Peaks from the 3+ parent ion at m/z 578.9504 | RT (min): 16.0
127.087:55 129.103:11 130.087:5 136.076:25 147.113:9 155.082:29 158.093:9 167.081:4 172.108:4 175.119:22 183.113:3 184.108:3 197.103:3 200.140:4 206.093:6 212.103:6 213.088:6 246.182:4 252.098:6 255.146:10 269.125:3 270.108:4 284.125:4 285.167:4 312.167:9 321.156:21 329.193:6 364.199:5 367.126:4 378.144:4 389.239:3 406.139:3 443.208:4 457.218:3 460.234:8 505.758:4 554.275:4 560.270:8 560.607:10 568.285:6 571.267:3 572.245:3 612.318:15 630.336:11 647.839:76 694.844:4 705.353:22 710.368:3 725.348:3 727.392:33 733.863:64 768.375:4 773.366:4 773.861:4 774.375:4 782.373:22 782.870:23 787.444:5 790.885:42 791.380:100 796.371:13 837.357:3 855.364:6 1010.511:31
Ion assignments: y(1) 175.119, y(3) 329.193, y(4) 460.234, y(6) 630.336, y(7) 727.392, y(7)²⁺ 364.199, y(10) 1010.511, y(10)²⁺ 505.758, y(12)²⁺ 612.318, y(13)²⁺ 647.839, y(14)²⁺ 705.353, y(15)²⁺ 733.863, y(16)²⁺ 790.885, b(2) 155.082, b(3) 269.125, y(1)-NH3 158.093, y(2)-NH3 255.146, y(3)-NH3 312.167, y(4)-NH3 443.208, y(7)-NH3 710.368, y(15)-NH3²⁺ 725.348, y(16)-NH3²⁺ 782.373, b(3)-NH3 252.098, a(2) 127.087, internal PN-CO 184.108, internal PN 212.103, internal PGE 284.125, internal AGR 285.167, y(16)-NH3²⁺ iso1 782.870
Candidate peptides: {"GPNGDAGRPGEPGLMGPR": "high"}
PTMs: none
Elemental formula: C71H115N25O24S
Mass error: +1.5 ppm
Cleavages seen: 11 of 17
Protein: Collagen alpha-2(I) chain (COL1A2, P08123)
Protein's organism: Homo sapiens
Measured neutral mass: 1733.829 Da
Stretches of unproven order: G1-P2, G7-R8, P9-E11, G13-L14, G16-P17

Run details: The origin of the sample is Homo sapiens. Cleavage enzyme: trypsin. MS used: Q Exactive HF.